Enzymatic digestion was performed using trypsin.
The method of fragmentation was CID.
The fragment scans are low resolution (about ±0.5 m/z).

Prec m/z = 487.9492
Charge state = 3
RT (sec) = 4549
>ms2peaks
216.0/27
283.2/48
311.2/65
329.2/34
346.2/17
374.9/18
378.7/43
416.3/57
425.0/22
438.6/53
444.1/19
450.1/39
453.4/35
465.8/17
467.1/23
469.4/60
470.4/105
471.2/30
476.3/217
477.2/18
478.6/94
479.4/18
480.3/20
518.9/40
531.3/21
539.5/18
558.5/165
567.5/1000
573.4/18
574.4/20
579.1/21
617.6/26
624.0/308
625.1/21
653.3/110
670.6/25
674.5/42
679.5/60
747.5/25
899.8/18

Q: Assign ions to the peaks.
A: y8 2+ (518.9); y9 2+ (567.5); y10 2+ (624.0); y11 2+ (674.5); b2 (216.0); b3 (329.2); b9 2+ (531.3); y9-H2O 2+ (558.5); b3-H2O (311.2)

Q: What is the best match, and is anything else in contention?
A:
  NTIPHTFLHLIR, probability 99%

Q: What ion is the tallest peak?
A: m/z 567.5 is identified as y9 2+, representing the last 9 residues (PHTFLHLIR), charge 2+.

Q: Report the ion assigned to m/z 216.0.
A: m/z 216.0 corresponds to b2, i.e. the first 2 residues (NT), charge 1+.

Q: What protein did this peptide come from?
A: Dihydrofolate reductase (folA, P0A017), residues 146 to 157 (other genes whose proteins hold it: 5).